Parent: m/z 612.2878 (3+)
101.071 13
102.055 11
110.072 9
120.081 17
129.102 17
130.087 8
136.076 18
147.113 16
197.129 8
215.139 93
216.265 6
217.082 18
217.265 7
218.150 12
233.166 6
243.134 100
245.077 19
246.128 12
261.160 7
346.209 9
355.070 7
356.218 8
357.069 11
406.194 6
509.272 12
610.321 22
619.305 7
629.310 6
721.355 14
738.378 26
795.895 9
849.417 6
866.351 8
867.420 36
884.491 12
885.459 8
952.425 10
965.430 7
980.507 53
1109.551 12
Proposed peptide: DEFSVDKEASAHISGDK
P(correct): 0.90
Mods: none
Molecular formula: C77H119N21O31
Monoisotopic mass: 1833.8381 Da
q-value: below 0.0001
Protein match: Microtubule-associated protein 2 (MAP2, P11137)
Location: 927-943
Precursor neutral mass: 1833.842 Da
Order not shown by the fragments: D1-E2, F3-V5, D6-I13, S14-D16
Assigned peaks: [(102.055, "Imm-E"), (110.072, "Imm-H"), (120.081, "Imm-F"), (129.102, "y(1)-H2O"), (130.087, "y(1)-NH3"), (147.113, "y(1)"), (217.082, "a(2)"), (245.077, "b(2)"), (406.194, "y(4)"), (629.310, "y(12) 2+"), (795.895, "y(15) 2+")]

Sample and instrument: Sample origin: Homo sapiens. The sample: material: brain tissue; clinical group: idiopathic Parkinson's disease. The proteins were cleaved with trypsin. Spectra were recorded on Q Exactive HF using HCD fragmentation.